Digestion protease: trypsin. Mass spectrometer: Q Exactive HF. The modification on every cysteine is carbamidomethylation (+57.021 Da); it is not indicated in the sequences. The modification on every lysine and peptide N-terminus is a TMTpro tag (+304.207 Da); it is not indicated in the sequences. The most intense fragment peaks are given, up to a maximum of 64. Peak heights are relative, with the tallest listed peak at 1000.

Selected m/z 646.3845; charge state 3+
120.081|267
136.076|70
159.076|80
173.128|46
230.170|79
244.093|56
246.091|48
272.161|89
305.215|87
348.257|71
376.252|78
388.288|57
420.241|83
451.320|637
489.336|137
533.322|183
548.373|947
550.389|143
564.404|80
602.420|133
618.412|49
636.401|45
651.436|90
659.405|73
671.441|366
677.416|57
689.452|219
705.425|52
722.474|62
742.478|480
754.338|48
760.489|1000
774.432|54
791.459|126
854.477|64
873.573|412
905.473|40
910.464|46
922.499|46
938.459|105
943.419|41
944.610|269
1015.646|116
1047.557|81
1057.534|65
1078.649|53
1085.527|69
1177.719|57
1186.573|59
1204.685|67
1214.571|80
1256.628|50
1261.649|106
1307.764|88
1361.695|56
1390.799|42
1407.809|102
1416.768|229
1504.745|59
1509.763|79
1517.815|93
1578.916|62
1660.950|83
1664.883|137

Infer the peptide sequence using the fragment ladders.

The precursor m/z of 646.3845 at charge 3+ translates to a neutral mass of 1936.132 Da.

y ladder, starting at 19.018 for water plus a proton, read from the C-terminus:
y1 451.320: +432.302 = K(+304.21)
y2 548.373: +97.053 = P
y3 677.416: +129.043 = E
y4 791.459: +114.043 = N
y5 922.499: +131.040 = M
What is left from the last y ion to MH+: 1014.64 = unidentified residues

b ions read from the N-terminal end; the starting point is a proton (1.007):
b1 376.252: +375.245 = A with the terminal +304.21
b2 489.336: +113.084 = L/I
b3 602.420: +113.084 = L/I
b4 689.452: +87.032 = S
b5 760.489: +71.037 = A
b6 873.573: +113.084 = L/I
b7 944.610: +71.037 = A
b8 1015.646: +71.036 = A

This spectrum was matched to AILSAIAAMNEPK, which has a computed mass of 1936.131 Da. Caveat: nothing in these steps tells L from I.

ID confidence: 99%
Fragment assignments:
159.076 int SA
244.093 int NE
246.091 int MN
272.161 int LSA
305.215 tag ion
348.257 a1+
376.252 b1+
451.320 y1+
489.336 b2+
548.373 y2+
602.420 b3+
659.405 y3-H2O+
671.441 b4-H2O+
677.416 y3+
689.452 b4+
742.478 b5-H2O+
760.489 b5+
774.432 y4-NH3+
791.459 y4+
873.573 b6+
905.473 y5-NH3+
922.499 y5+
944.610 b7+
1015.646 b8+